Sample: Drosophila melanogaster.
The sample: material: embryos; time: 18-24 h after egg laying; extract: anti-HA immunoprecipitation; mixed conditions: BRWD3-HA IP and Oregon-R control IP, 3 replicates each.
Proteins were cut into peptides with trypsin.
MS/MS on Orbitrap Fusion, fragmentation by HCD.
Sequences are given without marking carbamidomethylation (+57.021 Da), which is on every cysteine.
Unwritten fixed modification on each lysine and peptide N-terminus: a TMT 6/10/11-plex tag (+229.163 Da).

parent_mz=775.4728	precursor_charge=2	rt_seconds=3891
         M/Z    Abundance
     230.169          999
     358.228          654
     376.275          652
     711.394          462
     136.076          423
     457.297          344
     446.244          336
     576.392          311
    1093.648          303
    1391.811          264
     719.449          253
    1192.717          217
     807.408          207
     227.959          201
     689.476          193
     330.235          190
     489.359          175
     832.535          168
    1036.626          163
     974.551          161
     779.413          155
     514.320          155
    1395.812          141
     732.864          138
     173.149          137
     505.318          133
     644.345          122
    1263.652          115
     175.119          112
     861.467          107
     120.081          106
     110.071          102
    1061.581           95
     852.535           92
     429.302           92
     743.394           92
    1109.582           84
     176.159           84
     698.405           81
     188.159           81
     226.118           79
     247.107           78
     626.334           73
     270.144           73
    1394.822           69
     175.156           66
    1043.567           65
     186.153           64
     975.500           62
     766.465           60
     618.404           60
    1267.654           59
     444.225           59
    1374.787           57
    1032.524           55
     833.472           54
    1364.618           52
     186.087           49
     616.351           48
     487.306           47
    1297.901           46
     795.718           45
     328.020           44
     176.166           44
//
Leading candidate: QVGPSYLSIK, 99%
Mods: only the fixed ones | Chemical formula: C66[13C]8H122N14[15N]2O19 | Theoretical neutral mass: 1548.9281 Da | Bonds covered: 8 of 9 | From protein: CG7409 (Dmel\CG7409, Q9VSA9) | Position in protein: 144-153 | Organism: Drosophila melanogaster | Observed mass: 1548.931 Da
Fragment assignments:
  230.169 tag ion
  358.228 b1
  376.275 y1
  136.076 imm. Y
  457.297 b2
  576.392 y3
  1093.648 y8
  1192.717 y9
  689.476 y4
  330.235 a1
  489.359 y2
  1036.626 y7
  974.551 b7
  514.320 b3
  861.467 b6
  1061.581 b8
  852.535 y5
  429.302 a2
  698.405 b5
  1043.567 b8-H2O
  766.465 precursor-H2O 2+
  833.472 a6